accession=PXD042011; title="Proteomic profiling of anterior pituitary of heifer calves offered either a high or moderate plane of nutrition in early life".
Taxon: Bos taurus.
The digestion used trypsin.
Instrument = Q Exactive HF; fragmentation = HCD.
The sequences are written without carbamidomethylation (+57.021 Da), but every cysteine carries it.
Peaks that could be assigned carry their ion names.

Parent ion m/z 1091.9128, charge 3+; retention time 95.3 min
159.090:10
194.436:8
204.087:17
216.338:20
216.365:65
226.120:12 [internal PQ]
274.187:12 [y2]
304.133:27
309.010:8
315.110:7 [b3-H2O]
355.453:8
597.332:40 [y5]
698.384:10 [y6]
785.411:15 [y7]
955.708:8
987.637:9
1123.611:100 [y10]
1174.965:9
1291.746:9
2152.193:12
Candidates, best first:
#1 CTATNAAGTTQSHVLLLVQALPQISTPPEVR | 0.60
#2 something unlisted | 0.40